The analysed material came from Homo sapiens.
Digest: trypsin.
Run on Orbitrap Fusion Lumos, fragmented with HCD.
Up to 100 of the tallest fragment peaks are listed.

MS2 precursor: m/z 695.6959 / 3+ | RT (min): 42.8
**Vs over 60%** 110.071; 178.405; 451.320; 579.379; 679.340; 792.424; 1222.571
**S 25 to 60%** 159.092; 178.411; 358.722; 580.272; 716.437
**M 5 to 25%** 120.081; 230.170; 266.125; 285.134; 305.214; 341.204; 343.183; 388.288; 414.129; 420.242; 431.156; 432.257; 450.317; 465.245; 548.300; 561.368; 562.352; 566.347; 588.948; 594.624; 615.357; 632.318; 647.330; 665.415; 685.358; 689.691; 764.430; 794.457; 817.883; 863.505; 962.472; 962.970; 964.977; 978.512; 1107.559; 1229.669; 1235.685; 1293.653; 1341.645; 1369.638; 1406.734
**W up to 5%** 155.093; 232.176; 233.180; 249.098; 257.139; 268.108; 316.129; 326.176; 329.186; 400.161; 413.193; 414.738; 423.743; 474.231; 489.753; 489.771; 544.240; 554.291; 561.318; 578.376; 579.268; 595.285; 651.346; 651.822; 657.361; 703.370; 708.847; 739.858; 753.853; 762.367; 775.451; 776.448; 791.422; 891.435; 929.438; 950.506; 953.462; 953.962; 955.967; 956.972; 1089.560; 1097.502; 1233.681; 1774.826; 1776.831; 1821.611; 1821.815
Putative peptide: [+304.2071]-C[+57.0215]DVLWEDFHQK[+304.2071] (99%)
PTMs: a TMTpro tag on the N-terminus, carbamidomethylation on C1 and a TMTpro tag on K11
Molecular formula: C82[13C]14H143N19[15N]4O26S
Precursor mass error: +0.6 ppm
Share of listed intensity explained: 66%
Bond coverage: 10 of 10
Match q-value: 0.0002
Precursor neutral mass: 2084.066 Da
Residues the ladder does not order: none
Fragment ions:
  110.071 immonium H
  120.081 immonium F
  159.092 immonium W
  257.139 internal FH-CO
  266.125 internal HQ
  285.134 internal FH
  305.214 whole tag
  316.129 internal WE
  358.722 y3^2
  400.161 internal DFH
  413.193 internal FHQ
  423.743 y4-NH3^2
  431.156 internal WED
  432.257 y4^2
  451.320 y1
  465.245 b1
  489.771 y5^2
  544.240 internal LWED
  554.291 y6^2
  561.368 y2-H2O
  562.352 y2-NH3
  579.379 y2
  580.272 b2
  647.330 y7^2
  651.346 a3
  679.340 b3
  689.691 parent-H2O^3
  716.437 y3
  753.853 b9^2
  764.430 a4
  792.424 b4
  817.883 b10^2
  863.505 y4
  950.506 a5
  978.512 b5
  1089.560 y6-H2O
  1222.571 b7
  1293.653 y7
  1341.645 a8
  1369.638 b8
  1406.734 y8